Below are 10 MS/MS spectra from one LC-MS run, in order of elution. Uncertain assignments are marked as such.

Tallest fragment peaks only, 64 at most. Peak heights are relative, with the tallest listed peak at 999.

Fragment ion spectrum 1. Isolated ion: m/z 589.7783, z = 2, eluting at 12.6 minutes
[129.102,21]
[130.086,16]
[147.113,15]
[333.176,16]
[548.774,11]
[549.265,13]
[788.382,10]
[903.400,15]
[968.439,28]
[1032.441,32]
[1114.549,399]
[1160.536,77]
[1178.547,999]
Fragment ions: 1178.547 = prec+, 1032.441 = b9+, 968.439 = b9-CH4SO+, 129.102 = y1-H2O+, 130.086 = y1-NH3+, 333.176 = y3+, 147.113 = y1+, 903.400 = b8+, 788.382 = y7+
Peptide candidates:
1. RSM[Oxidation]PEQTGEK 90%
Error: +2.0 ppm

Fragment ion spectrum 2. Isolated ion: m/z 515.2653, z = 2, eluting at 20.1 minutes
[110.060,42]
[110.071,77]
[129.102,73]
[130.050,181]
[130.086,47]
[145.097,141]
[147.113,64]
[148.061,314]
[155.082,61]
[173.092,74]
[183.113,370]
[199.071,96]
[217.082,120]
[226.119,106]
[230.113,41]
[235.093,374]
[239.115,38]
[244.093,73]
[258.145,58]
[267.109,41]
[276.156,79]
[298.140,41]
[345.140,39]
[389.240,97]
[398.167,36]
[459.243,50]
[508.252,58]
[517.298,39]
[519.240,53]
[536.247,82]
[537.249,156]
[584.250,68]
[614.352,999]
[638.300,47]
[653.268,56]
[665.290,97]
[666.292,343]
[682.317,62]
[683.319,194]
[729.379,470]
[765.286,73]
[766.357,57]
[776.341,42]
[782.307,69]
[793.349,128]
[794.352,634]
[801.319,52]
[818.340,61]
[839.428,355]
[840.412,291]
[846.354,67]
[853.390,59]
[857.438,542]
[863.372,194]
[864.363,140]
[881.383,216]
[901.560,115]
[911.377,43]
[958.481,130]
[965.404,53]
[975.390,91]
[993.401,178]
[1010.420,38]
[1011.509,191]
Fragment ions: 614.352 = y5+, 857.438 = y7+, 729.379 = y6+, 839.428 = y7-H2O+, 840.412 = y7-NH3+, 145.097 = a2+, 958.481 = y8+, 389.240 = y3+, 276.156 = y2+, 173.092 = b2+, 129.102 = y1-H2O+, 147.113 = y1+, 155.082 = b2-H2O+, 258.145 = y2-H2O+, 130.086 = y1-NH3+, 345.140 = internal-TQD, 517.298 = y4+, 398.167 = b4-H2O+
Peptide candidates:
1. ATQDPQIEK 99%
Error: +2.1 ppm

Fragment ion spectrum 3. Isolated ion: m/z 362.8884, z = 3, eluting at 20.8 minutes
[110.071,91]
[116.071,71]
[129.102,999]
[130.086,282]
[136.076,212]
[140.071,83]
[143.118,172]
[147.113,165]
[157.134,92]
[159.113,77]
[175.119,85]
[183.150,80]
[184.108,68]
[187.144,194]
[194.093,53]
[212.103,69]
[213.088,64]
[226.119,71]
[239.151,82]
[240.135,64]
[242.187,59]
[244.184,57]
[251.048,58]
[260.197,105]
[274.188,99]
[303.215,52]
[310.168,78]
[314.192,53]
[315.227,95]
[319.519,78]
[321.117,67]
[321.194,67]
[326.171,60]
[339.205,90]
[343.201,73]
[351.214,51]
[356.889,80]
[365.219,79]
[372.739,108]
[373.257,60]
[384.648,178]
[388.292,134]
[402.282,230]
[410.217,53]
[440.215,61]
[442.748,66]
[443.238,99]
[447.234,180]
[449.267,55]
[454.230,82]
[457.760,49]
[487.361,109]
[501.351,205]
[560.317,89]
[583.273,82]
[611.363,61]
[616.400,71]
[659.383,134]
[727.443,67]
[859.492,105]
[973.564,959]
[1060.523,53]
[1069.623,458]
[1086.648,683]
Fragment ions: 129.102 = y1-H2O+, 1086.648 = prec+, 130.086 = y1-NH3+, 147.113 = y1+, 388.292 = y3+, 487.361 = y4+, 372.739 = y6++, 260.197 = y2+, 859.492 = y7+, 454.230 = b4-NH3+, 583.273 = b5-NH3+, 356.889 = prec-H2O+++, 343.201 = b3+, 616.400 = y5+, 727.443 = y6-NH3+, 326.171 = b3-NH3+, 242.187 = y2-H2O+, 244.184 = y4++
Peptide candidates:
1. KVDQEVKLK 99%
Error: -1.0 ppm

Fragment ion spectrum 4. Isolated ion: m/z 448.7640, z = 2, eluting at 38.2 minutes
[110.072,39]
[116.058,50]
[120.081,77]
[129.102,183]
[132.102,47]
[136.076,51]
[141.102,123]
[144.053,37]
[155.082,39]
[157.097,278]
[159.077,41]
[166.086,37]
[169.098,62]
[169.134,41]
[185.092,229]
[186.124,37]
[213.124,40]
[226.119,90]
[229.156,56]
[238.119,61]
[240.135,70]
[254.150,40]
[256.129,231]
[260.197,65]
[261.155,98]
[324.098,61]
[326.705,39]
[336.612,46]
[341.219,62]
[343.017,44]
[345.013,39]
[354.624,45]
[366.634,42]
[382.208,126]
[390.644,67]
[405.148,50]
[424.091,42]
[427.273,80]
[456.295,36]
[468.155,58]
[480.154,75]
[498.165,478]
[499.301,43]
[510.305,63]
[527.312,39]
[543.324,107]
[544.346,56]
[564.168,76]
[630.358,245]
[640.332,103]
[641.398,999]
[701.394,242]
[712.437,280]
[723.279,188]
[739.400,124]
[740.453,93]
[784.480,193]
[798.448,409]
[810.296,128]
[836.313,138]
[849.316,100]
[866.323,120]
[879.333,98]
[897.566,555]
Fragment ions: 641.398 = y6+, 712.437 = y7+, 157.097 = a2+, 256.129 = b3+, 185.092 = b2+, 382.208 = internal-PGVQ, 226.119 = internal-APG, 260.197 = y2+, 510.305 = internal-PGVQK, 238.119 = b3-H2O+, 544.346 = y5+, 132.102 = y1+, 254.150 = internal-PGV
Peptide candidates:
1. SPAPGVQKL 99%
Error: +0.8 ppm

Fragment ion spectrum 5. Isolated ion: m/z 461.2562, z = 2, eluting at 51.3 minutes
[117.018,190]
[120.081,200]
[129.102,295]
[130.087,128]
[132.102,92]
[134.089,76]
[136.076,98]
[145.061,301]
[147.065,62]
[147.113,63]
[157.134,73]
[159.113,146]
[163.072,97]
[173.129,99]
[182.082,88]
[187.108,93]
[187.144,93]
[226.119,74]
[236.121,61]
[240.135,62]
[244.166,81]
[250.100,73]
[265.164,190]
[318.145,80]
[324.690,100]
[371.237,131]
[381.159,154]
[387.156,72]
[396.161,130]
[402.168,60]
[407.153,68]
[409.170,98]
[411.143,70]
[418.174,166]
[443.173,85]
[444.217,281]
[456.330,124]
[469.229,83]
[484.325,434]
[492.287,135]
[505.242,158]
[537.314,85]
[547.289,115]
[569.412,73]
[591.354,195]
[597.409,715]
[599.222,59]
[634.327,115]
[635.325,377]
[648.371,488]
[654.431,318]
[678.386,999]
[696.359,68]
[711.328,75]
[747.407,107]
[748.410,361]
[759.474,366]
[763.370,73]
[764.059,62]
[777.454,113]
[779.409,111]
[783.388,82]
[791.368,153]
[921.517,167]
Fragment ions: 678.386 = y6+, 145.061 = b2+, 129.102 = y1-H2O+, 591.354 = y5+, 492.287 = y4+, 130.087 = y1-NH3+, 777.454 = y7+, 226.119 = b3-H2O+, 147.113 = y1+
Peptide candidates:
1. GSVSVTMIK 99%
Error: -2.4 ppm

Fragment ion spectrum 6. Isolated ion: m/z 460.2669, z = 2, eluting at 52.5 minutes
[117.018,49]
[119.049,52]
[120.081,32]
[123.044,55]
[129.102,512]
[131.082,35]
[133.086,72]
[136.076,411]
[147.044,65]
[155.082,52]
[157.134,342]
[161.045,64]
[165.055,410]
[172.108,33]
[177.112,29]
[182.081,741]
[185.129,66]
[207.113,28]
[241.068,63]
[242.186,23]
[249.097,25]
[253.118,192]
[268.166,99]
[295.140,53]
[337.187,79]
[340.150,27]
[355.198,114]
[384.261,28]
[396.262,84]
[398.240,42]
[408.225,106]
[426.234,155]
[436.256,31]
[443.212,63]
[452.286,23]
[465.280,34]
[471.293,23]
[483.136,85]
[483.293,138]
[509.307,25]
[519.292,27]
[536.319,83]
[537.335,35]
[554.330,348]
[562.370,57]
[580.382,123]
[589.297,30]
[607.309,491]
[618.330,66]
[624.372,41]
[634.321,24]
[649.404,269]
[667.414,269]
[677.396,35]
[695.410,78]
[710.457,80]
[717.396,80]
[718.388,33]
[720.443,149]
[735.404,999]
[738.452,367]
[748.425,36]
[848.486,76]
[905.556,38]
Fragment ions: 735.404 = y7+, 182.081 = y1+, 607.309 = y6+, 136.076 = imm. Y, 738.452 = b8+, 157.134 = a2+, 649.404 = b7-H2O+, 667.414 = b7+, 253.118 = y2+, 426.234 = internal-PGLSA, 720.443 = b8-H2O+, 580.382 = b6+, 355.198 = internal-PGLS, 268.166 = internal-PGL, 396.262 = internal-LKPG, 710.457 = a8+, 717.396 = y7-H2O+, 848.486 = y8+, 185.129 = b2+, 562.370 = b6-H2O+, 155.082 = internal-PG, 589.297 = y6-H2O+, 340.150 = y3+, 242.186 = internal-LK
Peptide candidates:
1. ALKPGLSAY 99%
Error: +1.9 ppm

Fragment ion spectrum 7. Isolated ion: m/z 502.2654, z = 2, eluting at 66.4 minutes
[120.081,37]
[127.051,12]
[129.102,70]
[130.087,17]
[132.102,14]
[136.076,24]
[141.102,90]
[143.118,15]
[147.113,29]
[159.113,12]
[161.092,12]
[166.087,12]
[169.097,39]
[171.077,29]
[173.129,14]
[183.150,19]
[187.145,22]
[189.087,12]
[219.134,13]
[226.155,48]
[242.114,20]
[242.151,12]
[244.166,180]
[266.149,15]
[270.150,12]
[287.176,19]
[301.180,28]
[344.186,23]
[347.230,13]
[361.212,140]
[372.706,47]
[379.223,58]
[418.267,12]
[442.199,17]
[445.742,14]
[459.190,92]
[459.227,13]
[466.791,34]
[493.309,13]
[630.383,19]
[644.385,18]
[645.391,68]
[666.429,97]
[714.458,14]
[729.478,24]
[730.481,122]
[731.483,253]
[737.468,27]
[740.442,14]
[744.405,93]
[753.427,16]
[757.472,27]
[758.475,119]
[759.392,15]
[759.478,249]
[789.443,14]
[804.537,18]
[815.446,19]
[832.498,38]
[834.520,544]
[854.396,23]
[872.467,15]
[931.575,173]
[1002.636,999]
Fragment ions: 744.405 = y6+, 372.706 = y6++, 171.077 = b2-H2O+, 242.114 = b3-H2O+, 815.446 = y7+, 132.102 = y1+, 347.230 = y3+, 219.134 = y2+, 189.087 = b2+, 161.092 = a2+
Peptide candidates:
1. TSAPNWKSL 90%
Error: +2.8 ppm

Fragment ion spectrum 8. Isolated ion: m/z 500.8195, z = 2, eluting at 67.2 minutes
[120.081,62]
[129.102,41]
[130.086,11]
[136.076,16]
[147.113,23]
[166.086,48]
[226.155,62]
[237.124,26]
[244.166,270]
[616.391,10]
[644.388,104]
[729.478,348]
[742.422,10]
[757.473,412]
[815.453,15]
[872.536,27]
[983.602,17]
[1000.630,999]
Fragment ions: 1000.630 = prec+, 757.473 = b6+, 729.478 = a6+, 244.166 = y2+, 644.388 = b5+, 120.081 = imm. F, 226.155 = y2-H2O+, 129.102 = y1-H2O+, 147.113 = y1+, 130.086 = y1-NH3+, 616.391 = a5+
Peptide candidates:
1. NLRIFIPK 45%
2. RLFIGGIPK 35%

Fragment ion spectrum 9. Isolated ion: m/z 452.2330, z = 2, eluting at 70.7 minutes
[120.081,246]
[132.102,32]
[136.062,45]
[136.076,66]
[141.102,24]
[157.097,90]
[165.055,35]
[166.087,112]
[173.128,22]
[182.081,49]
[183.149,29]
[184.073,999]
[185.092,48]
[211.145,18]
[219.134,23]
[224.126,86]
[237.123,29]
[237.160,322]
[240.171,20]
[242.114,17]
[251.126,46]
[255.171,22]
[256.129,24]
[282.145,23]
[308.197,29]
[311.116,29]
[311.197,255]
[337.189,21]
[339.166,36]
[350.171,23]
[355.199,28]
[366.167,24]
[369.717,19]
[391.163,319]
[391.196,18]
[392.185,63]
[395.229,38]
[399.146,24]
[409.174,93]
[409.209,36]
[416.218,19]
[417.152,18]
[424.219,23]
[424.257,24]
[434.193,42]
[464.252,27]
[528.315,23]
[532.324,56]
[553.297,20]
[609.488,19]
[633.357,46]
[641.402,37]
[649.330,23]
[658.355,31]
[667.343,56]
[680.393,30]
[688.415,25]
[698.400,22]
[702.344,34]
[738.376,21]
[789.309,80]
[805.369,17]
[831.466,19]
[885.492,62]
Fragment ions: 120.081 = imm. F, 166.087 = y1+, 157.097 = a2+, 667.343 = b7+, 185.092 = b2+, 395.229 = b4+, 702.344 = y7-NH3+, 237.123 = y2+, 464.252 = b5-H2O+, 649.330 = b7-H2O+, 282.145 = b3+, 738.376 = b8+, 553.297 = b6+
Peptide candidates:
1. SPPLSANAF 99%
Error: +1.8 ppm

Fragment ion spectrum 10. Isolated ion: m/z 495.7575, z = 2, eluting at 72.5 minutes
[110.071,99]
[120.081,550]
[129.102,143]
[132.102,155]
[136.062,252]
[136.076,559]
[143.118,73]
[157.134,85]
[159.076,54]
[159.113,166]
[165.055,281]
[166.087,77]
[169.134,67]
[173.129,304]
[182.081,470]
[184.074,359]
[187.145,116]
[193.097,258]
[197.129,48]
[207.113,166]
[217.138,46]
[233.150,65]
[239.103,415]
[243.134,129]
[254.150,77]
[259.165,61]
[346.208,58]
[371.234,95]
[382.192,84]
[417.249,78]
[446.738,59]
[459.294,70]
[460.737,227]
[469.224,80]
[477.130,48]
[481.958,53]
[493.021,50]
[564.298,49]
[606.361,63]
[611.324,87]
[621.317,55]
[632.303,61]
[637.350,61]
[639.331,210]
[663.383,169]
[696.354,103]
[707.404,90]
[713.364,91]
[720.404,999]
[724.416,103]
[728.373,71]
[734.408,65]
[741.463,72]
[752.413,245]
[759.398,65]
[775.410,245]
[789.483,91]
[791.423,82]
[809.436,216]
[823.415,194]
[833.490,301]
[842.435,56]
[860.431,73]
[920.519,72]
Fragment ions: 136.076 = imm. Y, 182.081 = y1+, 239.103 = y2+, 752.413 = b7+, 809.436 = b8+, 639.331 = b6+, 724.416 = a7+, 110.071 = imm. H, 382.192 = b3+, 791.423 = b8-H2O+, 469.224 = b4+, 728.373 = y7-H2O+, 734.408 = b7-H2O+, 621.317 = b6-H2O+, 564.298 = b5-H2O+, 217.138 = a2+
Peptide candidates:
1. LMHSIGLGY 99%
Error: +0.0 ppm

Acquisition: Species sampled: Homo sapiens. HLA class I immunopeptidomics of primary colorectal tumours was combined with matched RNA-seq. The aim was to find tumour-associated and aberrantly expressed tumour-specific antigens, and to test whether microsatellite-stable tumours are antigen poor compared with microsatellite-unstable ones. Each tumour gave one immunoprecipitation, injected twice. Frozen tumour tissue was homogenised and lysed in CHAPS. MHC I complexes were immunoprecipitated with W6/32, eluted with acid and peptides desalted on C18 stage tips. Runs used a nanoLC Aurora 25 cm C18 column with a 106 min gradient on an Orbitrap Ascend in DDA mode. The sample: material: primary tumor tissue (colon); clinical group: colorectal adenocarcinoma; extract: HLA class I peptides (W6/32 immunoprecipitation). The peptides were analyzed without enzymatic digestion. For these measurements the instrument was Orbitrap Ascend.